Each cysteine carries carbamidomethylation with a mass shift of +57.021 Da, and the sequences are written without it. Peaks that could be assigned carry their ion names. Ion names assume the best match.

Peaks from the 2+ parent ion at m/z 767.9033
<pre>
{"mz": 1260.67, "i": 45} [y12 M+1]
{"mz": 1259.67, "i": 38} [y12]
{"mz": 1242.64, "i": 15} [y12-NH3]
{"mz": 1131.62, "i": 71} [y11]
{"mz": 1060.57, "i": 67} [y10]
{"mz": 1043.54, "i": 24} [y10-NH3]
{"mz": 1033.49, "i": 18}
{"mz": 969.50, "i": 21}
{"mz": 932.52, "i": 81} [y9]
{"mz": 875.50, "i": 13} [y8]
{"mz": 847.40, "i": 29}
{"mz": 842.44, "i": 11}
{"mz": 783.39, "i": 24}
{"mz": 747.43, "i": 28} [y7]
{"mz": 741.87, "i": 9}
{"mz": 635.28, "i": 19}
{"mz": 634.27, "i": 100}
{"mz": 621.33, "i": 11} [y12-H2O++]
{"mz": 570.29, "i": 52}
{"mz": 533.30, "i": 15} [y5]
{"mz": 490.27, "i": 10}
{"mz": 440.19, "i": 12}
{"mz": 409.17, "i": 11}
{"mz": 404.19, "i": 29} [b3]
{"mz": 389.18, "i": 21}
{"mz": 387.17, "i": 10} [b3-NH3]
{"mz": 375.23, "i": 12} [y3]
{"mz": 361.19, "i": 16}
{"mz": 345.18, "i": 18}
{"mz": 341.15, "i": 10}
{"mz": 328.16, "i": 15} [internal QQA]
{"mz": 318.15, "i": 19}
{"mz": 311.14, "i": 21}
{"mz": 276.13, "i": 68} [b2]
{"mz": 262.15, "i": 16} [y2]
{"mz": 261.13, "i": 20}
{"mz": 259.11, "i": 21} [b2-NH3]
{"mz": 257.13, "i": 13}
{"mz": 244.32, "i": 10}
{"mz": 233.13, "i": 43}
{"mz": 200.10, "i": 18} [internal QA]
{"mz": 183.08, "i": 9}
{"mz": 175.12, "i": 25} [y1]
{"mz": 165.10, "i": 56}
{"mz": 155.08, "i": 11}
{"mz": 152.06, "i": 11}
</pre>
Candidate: FQQAQGQLTSALSR [99%]
Mods: none; Chemical formula: C65H107N21O22; Monoisotopic mass: 1533.7900 Da; Precursor mass error: +1.4 ppm; Share of listed intensity explained: 51%; Cleavages seen: 10 of 13; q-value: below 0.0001; Source protein: LemA like protein (lemA, Q1LQM5); Precursor neutral mass: 1533.792 Da; Order not fixed by the main ion series: F1-Q2, L8-T9, S10-A11

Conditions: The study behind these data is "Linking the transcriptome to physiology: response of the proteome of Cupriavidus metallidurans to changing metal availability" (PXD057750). The specimen is from Cupriavidus metallidurans CH34. The enzyme used for digestion was trypsin. Recorded with HCD fragmentation (instrument: Orbitrap Exploris 480).